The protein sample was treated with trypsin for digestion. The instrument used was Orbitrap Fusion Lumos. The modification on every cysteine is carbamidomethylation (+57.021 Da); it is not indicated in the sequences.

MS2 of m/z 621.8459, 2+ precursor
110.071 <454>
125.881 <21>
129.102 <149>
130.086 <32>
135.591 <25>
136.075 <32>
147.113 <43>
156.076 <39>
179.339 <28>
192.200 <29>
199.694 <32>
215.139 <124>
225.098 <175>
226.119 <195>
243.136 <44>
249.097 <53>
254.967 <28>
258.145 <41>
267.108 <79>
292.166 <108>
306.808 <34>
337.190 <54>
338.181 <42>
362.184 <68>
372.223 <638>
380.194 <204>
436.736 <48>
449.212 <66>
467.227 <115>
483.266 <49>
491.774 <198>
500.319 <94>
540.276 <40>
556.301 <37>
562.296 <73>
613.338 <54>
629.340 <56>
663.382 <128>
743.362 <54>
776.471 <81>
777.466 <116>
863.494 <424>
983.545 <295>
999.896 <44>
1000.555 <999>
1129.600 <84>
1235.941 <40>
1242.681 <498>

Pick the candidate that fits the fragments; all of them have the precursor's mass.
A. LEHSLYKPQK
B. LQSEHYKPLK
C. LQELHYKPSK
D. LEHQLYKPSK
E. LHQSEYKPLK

A, LEHSLYKPQK.

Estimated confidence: near certain, 99%
Matched peaks: 110.071 -> imm(H), 129.102 -> y_1-18, 130.086 -> y_1-17, 136.075 -> imm(Y), 147.113 -> y_1, 215.139 -> a_2, 225.098 -> int HS, 226.119 -> int PQ, 243.136 -> b_2, 249.097 -> int EH-18, 258.145 -> y_2-17, 267.108 -> int EH, 292.166 -> int YK, 338.181 -> int HSL, 362.184 -> b_3-18, 372.223 -> y_3, 380.194 -> b_3, 449.212 -> b_4-18, 467.227 -> b_4, 491.774 -> y_8-18^2, 500.319 -> y_4, 540.276 -> b_9-17^2, 556.301 -> y_9-18^2, 562.296 -> b_5-18, 613.338 -> parent-17^2, 663.382 -> y_5, 743.362 -> b_6, 776.471 -> y_6, 863.494 -> y_7, 983.545 -> y_8-17, 1000.555 -> y_8, 1129.600 -> y_9, 1242.681 -> parent